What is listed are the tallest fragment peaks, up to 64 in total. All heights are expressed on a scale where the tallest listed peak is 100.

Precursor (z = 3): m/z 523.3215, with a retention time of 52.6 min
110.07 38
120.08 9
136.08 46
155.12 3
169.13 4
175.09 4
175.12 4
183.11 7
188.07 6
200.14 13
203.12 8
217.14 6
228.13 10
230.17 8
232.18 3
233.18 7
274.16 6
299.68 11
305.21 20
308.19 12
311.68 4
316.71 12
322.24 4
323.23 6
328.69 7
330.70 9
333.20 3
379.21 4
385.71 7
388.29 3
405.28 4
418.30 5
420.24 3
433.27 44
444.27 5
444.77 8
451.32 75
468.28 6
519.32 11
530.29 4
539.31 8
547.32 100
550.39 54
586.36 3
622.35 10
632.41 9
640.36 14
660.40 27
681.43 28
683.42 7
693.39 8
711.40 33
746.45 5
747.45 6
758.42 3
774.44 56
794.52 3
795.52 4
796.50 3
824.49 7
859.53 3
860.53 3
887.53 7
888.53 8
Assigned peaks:
mz,ion
451.32,y1 +K(tmtpro)
550.39,y2 +V
681.43,y3 +M
794.52,y4 +I
433.27,b1 +(tmtpro)-Q
547.32,b2 +N
660.40,b3 +I
774.44,b4 +N
887.53,b5 +I
530.29,b2-NH3
405.28,a1
519.32,a2
632.41,a3
746.45,a4
859.53,a5
200.14,int NI-CO
228.13,int NI
305.21,tag ion
860.53,a5+i
Likeliest peptide: (tmtpro)-QNINIMVK(tmtpro)
Posterior probability: 0.99
Elemental formula: C57[13C]14H124N14[15N]4O18S
Calculated monoisotopic mass: 1566.9413 Da
Error: +0.9 ppm
Bond coverage: 7 of 7
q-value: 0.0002
Source protein: Intermembrane lipid transfer protein VPS13C (VPS13C, Q709C8)
Neutral mass: 1566.943 Da
Stretches of unproven order: none

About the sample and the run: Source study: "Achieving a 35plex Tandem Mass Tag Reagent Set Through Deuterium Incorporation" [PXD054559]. organism=Homo sapiens. Experimental condition: material: cells. Digestion protease: trypsin. The method of fragmentation was HCD.